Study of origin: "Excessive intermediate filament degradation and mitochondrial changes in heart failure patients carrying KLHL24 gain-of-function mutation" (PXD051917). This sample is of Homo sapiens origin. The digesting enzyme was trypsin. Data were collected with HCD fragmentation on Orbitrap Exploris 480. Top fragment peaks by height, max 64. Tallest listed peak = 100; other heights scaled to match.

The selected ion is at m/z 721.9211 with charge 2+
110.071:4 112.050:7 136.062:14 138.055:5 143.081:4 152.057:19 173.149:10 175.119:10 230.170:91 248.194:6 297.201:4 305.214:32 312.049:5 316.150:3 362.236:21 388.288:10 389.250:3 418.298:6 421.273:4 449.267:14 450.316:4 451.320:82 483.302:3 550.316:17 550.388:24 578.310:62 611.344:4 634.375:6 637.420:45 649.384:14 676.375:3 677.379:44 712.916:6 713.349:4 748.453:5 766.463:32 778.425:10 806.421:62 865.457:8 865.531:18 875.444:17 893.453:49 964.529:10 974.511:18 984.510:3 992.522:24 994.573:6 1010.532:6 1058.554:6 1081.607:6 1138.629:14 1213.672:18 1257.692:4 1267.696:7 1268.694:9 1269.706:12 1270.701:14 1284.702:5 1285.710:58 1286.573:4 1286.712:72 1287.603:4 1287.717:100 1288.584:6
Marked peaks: cleaved tag at 305.214 | SEV internal at 316.150 | b(1) at 362.236 | a(2) at 421.273 | b(2) at 449.267 | y(1) at 451.320 | a(3) at 550.316 | y(2) at 550.388 | b(3) at 578.310 | y(3) at 637.420 | a(4) at 649.384 | b(4) at 677.379 | precursor-H2O^2 at 712.916 | y(4)-H2O at 748.453 | y(4) at 766.463 | a(5) at 778.425 | b(5) at 806.421 | a(6) at 865.457 | y(5) at 865.531 | b(6)-H2O at 875.444 | b(6) at 893.453 | a(7) at 964.529 | b(7)-H2O at 974.511 | b(7) at 992.522 | y(6) at 994.573 | y(7) at 1081.607
Top candidate: [TMTpro]-GSEVESVK[TMTpro]
P(correct): 0.99
Mods: a TMTpro tag on the N-terminus and a TMTpro tag on K8
Formula: C50[13C]14H109N11[15N]4O21
Theoretical neutral mass: 1441.8274 Da
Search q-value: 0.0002
Residues the ladder does not order: none